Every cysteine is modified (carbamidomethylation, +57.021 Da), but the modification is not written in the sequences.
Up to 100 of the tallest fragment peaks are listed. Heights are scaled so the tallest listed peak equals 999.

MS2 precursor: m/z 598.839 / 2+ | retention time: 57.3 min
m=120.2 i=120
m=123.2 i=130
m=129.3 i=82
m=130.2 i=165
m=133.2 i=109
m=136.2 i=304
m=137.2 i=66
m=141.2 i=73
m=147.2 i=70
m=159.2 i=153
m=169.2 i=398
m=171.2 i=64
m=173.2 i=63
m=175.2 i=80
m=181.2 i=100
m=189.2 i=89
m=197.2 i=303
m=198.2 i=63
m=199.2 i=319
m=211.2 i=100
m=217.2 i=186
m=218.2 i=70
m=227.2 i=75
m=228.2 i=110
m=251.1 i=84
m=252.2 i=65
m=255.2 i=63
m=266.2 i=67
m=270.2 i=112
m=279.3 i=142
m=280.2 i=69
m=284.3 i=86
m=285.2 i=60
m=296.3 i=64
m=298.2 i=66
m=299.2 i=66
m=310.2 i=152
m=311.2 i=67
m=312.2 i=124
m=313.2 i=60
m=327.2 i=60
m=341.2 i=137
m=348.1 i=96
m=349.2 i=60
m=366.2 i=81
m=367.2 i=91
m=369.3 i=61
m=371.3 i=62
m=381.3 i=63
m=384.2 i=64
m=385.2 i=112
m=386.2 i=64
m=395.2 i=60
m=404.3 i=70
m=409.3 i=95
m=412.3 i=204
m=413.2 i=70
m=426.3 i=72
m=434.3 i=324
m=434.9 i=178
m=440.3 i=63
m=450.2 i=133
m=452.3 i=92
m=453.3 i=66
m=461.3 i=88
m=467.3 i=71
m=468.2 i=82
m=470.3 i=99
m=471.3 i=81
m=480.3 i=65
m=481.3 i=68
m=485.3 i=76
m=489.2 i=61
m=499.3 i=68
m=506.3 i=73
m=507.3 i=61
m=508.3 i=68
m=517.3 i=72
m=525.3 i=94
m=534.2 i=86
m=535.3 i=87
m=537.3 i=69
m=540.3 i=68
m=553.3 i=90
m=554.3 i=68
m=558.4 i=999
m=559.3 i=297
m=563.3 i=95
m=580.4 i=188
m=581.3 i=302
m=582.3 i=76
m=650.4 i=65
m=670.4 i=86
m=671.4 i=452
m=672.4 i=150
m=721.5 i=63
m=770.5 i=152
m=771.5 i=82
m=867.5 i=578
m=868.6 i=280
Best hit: ESLPVLPGWAK (prob. 99%)
Mods: none
Calculated monoisotopic mass: 1195.6601 Da
Matched intensity: 38%
Bonds covered: 9 of 10
Protein match: Uncharacterized protein (Tb10.26.0440, Q389J4)
Residues whose order the peaks leave open: E1-S2
Assigned peaks: 147.2: y1, 159.2: Imm-W, 189.2: a2, 199.2: b2-H2O, 217.2: b2, 218.2: y2, 312.2: b3-H2O, 404.3: y3, 409.3: b4-H2O, 434.3: y8 2+, 461.3: y4, 508.3: b5-H2O, 540.3: y5-H2O, 558.4: y5, 559.3: y5 iso1, 671.4: y6, 672.4: y6 iso1, 770.5: y7, 771.5: y7 iso1, 867.5: y8, 868.6: y8 iso1

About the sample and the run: The sample was obtained from Trypanosoma brucei. Protein digestion was performed with trypsin. Mass spectrometer: Orbitrap Fusion Lumos. Fragmentation method: HCD. Low-resolution MS/MS; allow 0.5 m/z on fragment masses.